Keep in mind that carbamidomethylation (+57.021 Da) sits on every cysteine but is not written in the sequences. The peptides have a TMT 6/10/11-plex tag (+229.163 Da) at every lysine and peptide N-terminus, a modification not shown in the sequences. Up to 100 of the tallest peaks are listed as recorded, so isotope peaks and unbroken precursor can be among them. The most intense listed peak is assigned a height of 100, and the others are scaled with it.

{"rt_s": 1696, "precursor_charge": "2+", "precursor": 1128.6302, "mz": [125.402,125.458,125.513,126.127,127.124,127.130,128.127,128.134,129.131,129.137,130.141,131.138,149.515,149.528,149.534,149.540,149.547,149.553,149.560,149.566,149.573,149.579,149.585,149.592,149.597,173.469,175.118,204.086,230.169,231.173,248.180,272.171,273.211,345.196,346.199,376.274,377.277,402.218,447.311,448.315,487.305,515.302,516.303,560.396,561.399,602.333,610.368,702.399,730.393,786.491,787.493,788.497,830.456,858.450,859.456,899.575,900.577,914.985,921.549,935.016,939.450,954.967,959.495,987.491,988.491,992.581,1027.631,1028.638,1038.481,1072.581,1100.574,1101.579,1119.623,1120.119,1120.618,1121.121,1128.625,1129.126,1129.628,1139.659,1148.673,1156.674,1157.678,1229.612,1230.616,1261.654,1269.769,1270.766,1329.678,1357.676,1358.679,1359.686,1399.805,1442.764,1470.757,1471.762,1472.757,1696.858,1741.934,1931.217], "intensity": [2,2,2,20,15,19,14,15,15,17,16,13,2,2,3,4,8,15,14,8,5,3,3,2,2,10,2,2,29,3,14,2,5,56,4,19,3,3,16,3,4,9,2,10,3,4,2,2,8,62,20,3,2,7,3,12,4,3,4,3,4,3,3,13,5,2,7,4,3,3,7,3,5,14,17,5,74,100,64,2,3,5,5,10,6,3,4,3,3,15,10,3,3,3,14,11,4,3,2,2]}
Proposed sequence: N[Deamidated]GISQQELEQLPEIAK (0.99)
Modified residues: deamidation on N1
Elemental formula: C93[13C]8H168N22[15N]2O33
Monoisotopic mass: 2255.2415 Da
Precursor error: +1.9 ppm
Share of listed intensity explained: 85%
Bond coverage: 14 of 15
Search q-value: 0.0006
Protein: aldehyde dehydrogenase (NAD(+)) (CTHT_0031090, G0S486)
Neutral mass: 2255.246 Da
Order not fixed by the main ion series: P12-E13
Fragment annotation: 126.127 reporter ion | 127.124 reporter ion | 127.130 reporter ion | 128.127 reporter ion | 128.134 reporter ion | 129.131 reporter ion | 129.137 reporter ion | 130.141 reporter ion | 131.138 reporter ion | 230.169 intact tag | 231.173 intact tag M+1 | 345.196 b1 | 346.199 b1 M+1 | 376.274 y1 | 377.277 y1 M+1 | 402.218 b2 | 447.311 y2 | 448.315 y2 M+1 | 487.305 a3 | 515.302 b3 | 516.303 b3 M+1 | 560.396 y3 | 561.399 y3 M+1 | 602.333 b4 | 702.399 a5 | 730.393 b5 | 786.491 y5 | 787.493 y5 M+1 | 788.497 y5 M+2 | 830.456 a6 | 858.450 b6 | 859.456 b6 M+1 | 899.575 y6 | 900.577 y6 M+1 | 959.495 a7 | 987.491 b7 | 988.491 b7 M+1 | 1027.631 y7 | 1028.638 y7 M+1 | 1072.581 a8 | 1100.574 b8 | 1101.579 b8 M+1 | 1119.623 precursor-H2O++ | 1120.119 precursor-NH3++ | 1120.618 precursor-NH3++ M+1 | 1121.121 precursor-NH3++ M+2 | 1128.625 precursor++ | 1129.126 precursor++ M+1 | 1129.628 precursor++ M+2 | 1156.674 y8 | 1157.678 y8 M+1 | 1229.612 b9 | 1230.616 b9 M+1 | 1269.769 y9 | 1270.766 y9 M+1 | 1329.678 a10 | 1357.676 b10 | 1358.679 b10 M+1 | 1359.686 b10 M+2 | 1442.764 a11 | 1470.757 b11 | 1471.762 b11 M+1 | 1472.757 b11 M+2 | 1696.858 b13 | 1741.934 y13

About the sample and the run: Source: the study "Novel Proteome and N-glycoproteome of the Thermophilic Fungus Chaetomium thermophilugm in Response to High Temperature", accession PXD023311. The sample was obtained from Thermochaetoides thermophila. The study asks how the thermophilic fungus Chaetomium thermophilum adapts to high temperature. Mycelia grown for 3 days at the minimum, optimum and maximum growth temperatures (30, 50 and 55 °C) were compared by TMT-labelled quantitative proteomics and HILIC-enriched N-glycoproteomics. Sample conditions: strain: CGMCC 3.17990; material: mycelium; medium: CCM medium; time: 3 days growth; temperature: 30, 50 and 55 °C mixed in one TMT set; fraction: 9. Digest: trypsin. For these measurements the instrument was Q Exactive Plus and fragmentation was done by HCD.